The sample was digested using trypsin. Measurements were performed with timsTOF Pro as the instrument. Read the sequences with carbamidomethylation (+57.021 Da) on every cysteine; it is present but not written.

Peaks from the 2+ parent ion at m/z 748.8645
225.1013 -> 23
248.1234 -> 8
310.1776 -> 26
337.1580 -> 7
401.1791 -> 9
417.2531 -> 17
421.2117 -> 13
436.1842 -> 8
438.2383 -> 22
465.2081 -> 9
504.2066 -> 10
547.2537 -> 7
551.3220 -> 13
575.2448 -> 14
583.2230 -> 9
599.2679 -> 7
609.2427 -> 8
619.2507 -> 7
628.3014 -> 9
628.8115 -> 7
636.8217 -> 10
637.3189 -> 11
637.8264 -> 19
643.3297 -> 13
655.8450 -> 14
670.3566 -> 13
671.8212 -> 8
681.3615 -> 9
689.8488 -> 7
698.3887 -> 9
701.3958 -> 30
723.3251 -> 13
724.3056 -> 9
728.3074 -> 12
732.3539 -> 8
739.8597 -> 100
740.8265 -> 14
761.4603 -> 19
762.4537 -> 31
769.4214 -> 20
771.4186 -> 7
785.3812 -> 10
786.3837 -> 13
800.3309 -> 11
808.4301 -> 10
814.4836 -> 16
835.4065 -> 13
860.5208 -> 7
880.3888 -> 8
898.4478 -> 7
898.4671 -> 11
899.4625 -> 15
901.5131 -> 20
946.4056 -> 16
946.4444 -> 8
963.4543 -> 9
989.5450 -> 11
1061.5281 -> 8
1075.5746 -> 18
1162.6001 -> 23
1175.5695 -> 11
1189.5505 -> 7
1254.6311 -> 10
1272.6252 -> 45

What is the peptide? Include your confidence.
HSPNYEAFLQYK 0.99

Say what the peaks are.
| m/z | ion |
|---|---|
| 225.1013 | b(2) |
| 310.1776 | y(2) |
| 421.2117 | y(3)-NH3 |
| 438.2383 | y(3) |
| 551.3220 | y(4) |
| 575.2448 | int(PNYEA) |
| 599.2679 | b(5) |
| 628.3014 | y(10)-NH3 2+ |
| 636.8217 | y(10) 2+ |
| 637.3189 | y(10) 2+ isotope |
| 671.8212 | y(11)-NH3 2+ |
| 681.3615 | y(5)-NH3 |
| 698.3887 | y(5) |
| 728.3074 | b(6) |
| 739.8597 | parent-H2O 2+ |
| 769.4214 | y(6) |
| 898.4671 | y(7) |
| 946.4056 | b(8) |
| 1061.5281 | y(8) |
| 1175.5695 | y(9) |
| 1254.6311 | y(10)-H2O |
| 1272.6252 | y(10) |